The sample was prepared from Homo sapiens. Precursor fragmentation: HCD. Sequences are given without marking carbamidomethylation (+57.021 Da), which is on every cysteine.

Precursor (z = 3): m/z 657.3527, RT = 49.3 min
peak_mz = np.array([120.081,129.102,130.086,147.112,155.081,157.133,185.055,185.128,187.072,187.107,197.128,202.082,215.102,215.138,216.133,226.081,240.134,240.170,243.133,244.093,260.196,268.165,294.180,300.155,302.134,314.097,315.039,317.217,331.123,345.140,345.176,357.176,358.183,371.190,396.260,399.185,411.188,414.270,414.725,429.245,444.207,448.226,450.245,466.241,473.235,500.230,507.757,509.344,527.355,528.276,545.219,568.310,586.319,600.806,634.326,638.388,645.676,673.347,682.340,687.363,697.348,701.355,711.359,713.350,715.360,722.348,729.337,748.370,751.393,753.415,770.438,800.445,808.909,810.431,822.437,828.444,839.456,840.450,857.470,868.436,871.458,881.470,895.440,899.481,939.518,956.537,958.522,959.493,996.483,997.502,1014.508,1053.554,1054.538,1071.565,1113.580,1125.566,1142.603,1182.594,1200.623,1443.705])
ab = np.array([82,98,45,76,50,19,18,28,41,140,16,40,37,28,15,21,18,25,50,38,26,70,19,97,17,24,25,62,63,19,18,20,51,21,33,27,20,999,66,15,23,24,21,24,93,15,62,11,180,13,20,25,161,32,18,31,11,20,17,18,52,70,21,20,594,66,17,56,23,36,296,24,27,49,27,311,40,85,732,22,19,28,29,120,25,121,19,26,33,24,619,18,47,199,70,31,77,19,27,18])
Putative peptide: KSEGALELADVSNELPGLK
Est. probability: 0.99
Formula: C85H144N22O31
Precursor error: -0.3 ppm
Intensity explained: 88%
Organism: Homo sapiens
Observed mass: 1969.036 Da
Identified fragments: 129.102 y1-H2O, 130.086 y1-NH3, 147.112 y1, 155.081 int(PG), 157.133 int(AL-CO), 185.128 int(AL), 187.072 int(EG), 187.107 int(VS), 202.082 int(SN), 215.102 int(DV), 215.138 int(LE-CO), 216.133 b2, 226.081 int(NE-H2O), 243.133 int(LE), 244.093 int(NE), 260.196 y2, 268.165 int(LPG), 300.155 int(LAD), 302.134 int(DVS), 317.217 y3, 331.123 int(SNE), 345.140 int(SEGA), 345.176 b3, 357.176 int(NEL), 358.183 b7 2+, 371.190 int(EGAL), 396.260 y4-H2O, 414.270 y4, 414.725 b8 2+, 444.207 int(SNEL), 450.245 b9 2+, 473.235 b5, 507.757 b10 2+, 527.355 y5, 568.310 b6-H2O, 586.319 b6, 600.806 b12 2+, 638.388 y6-H2O, 687.363 a7, 697.348 b7-H2O, 713.350 b14-H2O 2+, 715.360 b7, 722.348 b14 2+, 753.415 y7-NH3, 770.438 y7, 800.445 a8, 810.431 b8-H2O, 828.444 b8, 839.456 y8-H2O, 840.450 y8-NH3, 857.470 y8, 881.470 b9-H2O, 899.481 b9, 939.518 y9-NH3, 956.537 y9, 1014.508 b10, 1053.554 y10-H2O, 1054.538 y10-NH3, 1071.565 y10, 1113.580 b11, 1125.566 y11-NH3, 1142.603 y11, 1182.594 b12-H2O